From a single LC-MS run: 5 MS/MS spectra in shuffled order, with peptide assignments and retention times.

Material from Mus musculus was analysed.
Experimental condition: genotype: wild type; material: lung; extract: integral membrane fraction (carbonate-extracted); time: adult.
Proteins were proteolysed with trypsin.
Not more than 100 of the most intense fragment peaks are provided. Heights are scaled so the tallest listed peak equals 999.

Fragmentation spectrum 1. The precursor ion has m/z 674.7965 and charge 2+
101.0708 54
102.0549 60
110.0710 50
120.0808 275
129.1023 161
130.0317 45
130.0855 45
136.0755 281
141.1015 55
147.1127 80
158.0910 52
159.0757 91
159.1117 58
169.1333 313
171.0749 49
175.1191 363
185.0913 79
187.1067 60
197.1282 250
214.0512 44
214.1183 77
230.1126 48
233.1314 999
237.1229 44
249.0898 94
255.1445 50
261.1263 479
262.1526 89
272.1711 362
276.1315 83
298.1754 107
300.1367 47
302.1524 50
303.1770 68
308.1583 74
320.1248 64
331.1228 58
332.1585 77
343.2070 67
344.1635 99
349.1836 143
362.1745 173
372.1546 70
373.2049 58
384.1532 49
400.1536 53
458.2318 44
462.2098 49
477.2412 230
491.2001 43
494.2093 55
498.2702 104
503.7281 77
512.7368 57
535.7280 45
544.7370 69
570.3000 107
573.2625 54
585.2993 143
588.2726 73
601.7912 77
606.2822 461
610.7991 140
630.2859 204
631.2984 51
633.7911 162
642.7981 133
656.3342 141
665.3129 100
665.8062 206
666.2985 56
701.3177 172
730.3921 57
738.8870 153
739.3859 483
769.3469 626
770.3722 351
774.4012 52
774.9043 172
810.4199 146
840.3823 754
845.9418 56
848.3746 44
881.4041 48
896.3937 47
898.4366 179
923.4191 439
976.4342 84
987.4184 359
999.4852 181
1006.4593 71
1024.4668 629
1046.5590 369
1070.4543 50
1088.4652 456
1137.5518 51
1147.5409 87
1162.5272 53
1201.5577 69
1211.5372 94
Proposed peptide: M(ox)LTM(ox)AYEQSSR, probability 99%
Labelled peaks: 175.1191 = y1; 262.1526 = y2; 349.1836 = y3; 477.2412 = y4; 606.2822 = y5; 769.3469 = y6; 840.3823 = y7; 987.4184 = y8; 494.2093 = y8^2+; 1088.4652 = y9; 544.7370 = y9^2+; 1201.5577 = y10; 261.1263 = b2; 362.1745 = b3; 158.0910 = y1-NH3; 332.1585 = y3-NH3; 588.2726 = y5-H2O; 923.4191 = y8-CH4SO; 1024.4668 = y9-CH4SO; 1070.4543 = y9-H2O; 512.7368 = y9-CH4SO^2+; 535.7280 = y9-H2O^2+; 1137.5518 = y10-CH4SO; 197.1282 = b2-CH4SO; 298.1754 = b3-CH4SO; 344.1635 = b3-H2O; 491.2001 = b4-H2O; 233.1314 = a2; 642.7981 = precursor-CH4SO^2+; 320.1248 = internal TM(ox)A; 101.0708 = Imm-Q; 102.0549 = Imm-E; 136.0755 = Imm-Y
tR = 40.8 min

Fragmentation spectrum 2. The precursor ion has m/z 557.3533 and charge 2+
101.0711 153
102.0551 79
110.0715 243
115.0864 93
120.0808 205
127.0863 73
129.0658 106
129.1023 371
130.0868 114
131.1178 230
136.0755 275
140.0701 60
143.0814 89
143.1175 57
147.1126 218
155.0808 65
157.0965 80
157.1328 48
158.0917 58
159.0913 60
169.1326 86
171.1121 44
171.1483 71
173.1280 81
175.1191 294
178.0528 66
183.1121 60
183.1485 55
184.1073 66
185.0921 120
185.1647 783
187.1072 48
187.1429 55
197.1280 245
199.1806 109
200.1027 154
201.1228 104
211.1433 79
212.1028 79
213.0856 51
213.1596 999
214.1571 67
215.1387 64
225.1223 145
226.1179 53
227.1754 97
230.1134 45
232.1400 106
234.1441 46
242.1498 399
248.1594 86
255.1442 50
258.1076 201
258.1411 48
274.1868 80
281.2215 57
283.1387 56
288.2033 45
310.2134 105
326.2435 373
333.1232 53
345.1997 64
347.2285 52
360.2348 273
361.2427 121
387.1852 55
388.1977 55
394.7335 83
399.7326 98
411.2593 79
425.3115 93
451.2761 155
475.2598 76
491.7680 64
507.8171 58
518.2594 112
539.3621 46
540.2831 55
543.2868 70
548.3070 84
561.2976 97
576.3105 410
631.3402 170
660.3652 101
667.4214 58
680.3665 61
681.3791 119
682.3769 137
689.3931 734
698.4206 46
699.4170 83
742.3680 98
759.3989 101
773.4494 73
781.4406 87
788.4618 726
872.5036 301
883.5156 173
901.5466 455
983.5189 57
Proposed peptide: VLIVITDGRK, probability 99%
Labelled peaks: 147.1126 = y1; 360.2348 = y3; 475.2598 = y4; 576.3105 = y5; 689.3931 = y6; 345.1997 = y6^2+; 788.4618 = y7; 394.7335 = y7^2+; 901.5466 = y8; 451.2761 = y8^2+; 507.8171 = y9^2+; 213.1596 = b2; 326.2435 = b3; 425.3115 = b4; 129.1023 = y1-H2O; 130.0868 = y1-NH3; 185.1647 = a2; 387.1852 = internal ITDG
tR = 65.8 min

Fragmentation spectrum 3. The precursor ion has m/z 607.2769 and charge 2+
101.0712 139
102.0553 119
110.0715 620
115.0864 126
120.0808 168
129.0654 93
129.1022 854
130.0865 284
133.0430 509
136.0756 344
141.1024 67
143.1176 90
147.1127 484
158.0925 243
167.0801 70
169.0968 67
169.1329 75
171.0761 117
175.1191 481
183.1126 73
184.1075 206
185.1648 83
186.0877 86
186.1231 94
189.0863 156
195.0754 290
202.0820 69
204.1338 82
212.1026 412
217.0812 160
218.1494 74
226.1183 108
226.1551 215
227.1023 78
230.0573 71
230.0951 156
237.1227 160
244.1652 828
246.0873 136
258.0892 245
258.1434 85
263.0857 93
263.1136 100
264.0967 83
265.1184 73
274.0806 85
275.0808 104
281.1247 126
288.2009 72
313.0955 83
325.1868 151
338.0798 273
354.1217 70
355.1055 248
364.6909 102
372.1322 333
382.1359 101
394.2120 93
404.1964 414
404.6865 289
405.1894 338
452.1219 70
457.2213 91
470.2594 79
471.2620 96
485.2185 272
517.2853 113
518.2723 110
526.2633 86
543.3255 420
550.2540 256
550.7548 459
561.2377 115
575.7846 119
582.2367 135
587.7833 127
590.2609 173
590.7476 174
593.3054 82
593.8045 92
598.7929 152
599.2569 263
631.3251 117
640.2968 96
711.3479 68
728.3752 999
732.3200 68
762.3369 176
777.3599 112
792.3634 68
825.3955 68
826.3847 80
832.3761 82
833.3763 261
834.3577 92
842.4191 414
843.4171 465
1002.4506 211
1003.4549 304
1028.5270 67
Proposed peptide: NPC(cam)NPNLC(cam)PK, probability 99%
Labelled peaks: 147.1127 = y1; 244.1652 = y2; 404.1964 = y3; 517.2853 = y4; 631.3251 = y5; 728.3752 = y6; 364.6909 = y6^2+; 842.4191 = y7; 1002.4506 = y8; 550.2540 = y9^2+; 212.1026 = b2; 372.1322 = b3; 129.1022 = y1-H2O; 130.0865 = y1-NH3; 226.1551 = y2-H2O; 711.3479 = y6-NH3; 825.3955 = y7-NH3; 195.0754 = b2-NH3; 354.1217 = b3-H2O; 355.1055 = b3-NH3; 184.1075 = a2; 325.1868 = internal PNL; 485.2185 = internal PNLC(cam); 133.0430 = Imm-C(cam)
tR = 39.8 min

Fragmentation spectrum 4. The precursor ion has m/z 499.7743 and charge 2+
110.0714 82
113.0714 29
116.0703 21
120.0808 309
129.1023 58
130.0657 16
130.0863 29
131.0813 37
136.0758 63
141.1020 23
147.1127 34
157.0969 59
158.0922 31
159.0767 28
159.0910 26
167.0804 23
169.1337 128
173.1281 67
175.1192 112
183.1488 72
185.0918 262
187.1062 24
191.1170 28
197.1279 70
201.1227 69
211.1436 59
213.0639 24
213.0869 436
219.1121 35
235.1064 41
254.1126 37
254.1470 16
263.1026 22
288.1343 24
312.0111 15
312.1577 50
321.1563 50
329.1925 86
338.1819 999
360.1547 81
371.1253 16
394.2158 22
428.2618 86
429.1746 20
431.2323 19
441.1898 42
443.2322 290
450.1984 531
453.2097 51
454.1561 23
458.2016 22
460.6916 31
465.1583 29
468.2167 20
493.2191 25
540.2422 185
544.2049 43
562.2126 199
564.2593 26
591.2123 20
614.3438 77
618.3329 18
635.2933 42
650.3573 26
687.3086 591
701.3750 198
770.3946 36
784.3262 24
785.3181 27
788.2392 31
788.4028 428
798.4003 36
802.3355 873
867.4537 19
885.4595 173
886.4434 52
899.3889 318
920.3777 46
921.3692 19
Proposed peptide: LPSSWVGPR, probability 99%
Labelled peaks: 175.1192 = y1; 329.1925 = y3; 428.2618 = y4; 614.3438 = y5; 701.3750 = y6; 788.4028 = y7; 885.4595 = y8; 443.2322 = y8^2+; 211.1436 = b2; 158.0922 = y1-NH3; 770.3946 = y7-H2O; 867.4537 = y8-H2O; 183.1488 = a2; 458.2016 = internal PSSW; 159.0910 = Imm-W
Likely co-fragmented peptide: VPDFSDYR (2+), giving 197.1279 = b2; 312.1577 = b3; 338.1819 = y2; 453.2097 = y3; 540.2422 = y4; 687.3086 = y5; 802.3355 = y6; 899.3889 = y7
tR = 72.6 min

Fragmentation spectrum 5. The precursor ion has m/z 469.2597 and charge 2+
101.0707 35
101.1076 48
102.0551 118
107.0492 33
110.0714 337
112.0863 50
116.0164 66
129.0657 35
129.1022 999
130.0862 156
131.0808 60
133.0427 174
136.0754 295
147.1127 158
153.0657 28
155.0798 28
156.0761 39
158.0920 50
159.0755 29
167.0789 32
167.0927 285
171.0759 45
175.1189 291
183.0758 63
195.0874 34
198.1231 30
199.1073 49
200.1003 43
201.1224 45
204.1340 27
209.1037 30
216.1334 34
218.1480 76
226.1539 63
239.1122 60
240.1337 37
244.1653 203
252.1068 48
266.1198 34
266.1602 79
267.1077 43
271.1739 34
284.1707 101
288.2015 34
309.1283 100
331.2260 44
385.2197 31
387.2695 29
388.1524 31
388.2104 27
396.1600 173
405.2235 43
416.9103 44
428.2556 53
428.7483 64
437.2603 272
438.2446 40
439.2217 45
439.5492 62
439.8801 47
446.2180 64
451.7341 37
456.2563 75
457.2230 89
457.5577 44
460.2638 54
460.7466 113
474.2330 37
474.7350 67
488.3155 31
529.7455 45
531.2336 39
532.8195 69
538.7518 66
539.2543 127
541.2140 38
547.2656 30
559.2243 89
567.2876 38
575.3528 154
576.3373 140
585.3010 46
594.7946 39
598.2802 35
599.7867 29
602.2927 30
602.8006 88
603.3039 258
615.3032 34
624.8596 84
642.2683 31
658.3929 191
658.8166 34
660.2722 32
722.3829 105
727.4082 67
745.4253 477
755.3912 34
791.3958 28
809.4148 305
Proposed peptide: KSM(ox)STVIR, probability 99%
Labelled peaks: 175.1189 = y1; 288.2015 = y2; 387.2695 = y3; 488.3155 = y4; 575.3528 = y5; 722.3829 = y6; 809.4148 = y7; 216.1334 = b2; 158.0920 = y1-NH3; 271.1739 = y2-NH3; 198.1231 = b2-H2O; 199.1073 = b2-NH3; 101.1076 = a1; 437.2603 = precursor-CH4SO^2+; 460.7466 = precursor-NH3^2+; 112.0863 = Imm-R-NH3
tR = 18.6 min